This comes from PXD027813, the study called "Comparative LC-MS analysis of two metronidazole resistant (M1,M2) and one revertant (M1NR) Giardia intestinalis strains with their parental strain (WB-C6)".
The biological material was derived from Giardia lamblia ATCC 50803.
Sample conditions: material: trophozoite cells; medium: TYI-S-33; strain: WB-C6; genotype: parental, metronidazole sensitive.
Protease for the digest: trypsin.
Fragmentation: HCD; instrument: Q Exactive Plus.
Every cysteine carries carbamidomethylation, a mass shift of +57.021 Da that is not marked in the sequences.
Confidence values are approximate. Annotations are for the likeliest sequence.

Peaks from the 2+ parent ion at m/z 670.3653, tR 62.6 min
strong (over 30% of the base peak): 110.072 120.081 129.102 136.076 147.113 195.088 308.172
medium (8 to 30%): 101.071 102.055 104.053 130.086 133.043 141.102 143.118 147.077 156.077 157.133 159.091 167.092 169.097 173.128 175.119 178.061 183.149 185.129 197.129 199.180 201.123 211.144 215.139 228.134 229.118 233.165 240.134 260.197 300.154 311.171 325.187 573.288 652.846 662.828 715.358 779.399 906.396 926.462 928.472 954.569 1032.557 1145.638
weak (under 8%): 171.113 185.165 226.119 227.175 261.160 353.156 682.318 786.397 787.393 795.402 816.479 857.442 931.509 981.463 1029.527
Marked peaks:
mz,ion
195.088,b2
129.102,y1-H2O
308.172,b3
147.113,y1
110.072,immonium H
1145.638,y11
1032.557,y10
167.092,a2
130.086,y1-NH3
260.197,y2
300.154,int(IAD)
682.318,b7
981.463,b10
816.479,y8
795.402,b8
931.509,y9
Peptide: GHLTDSAIADVLK
Match confidence: 0.99
Lower-ranked matches: -
Modified residues: none | Theoretical neutral mass: 1338.7143 Da | Precursor mass error: +1.3 ppm | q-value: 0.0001 | Source protein: L-serine dehydratase (GL50803_0015090, A8B2X2) | Location: 93-105 | Organism: Giardia intestinalis | Neutral mass: 1338.716 Da | Order not shown by the fragments: G1-H2, S6-A7, A9-D10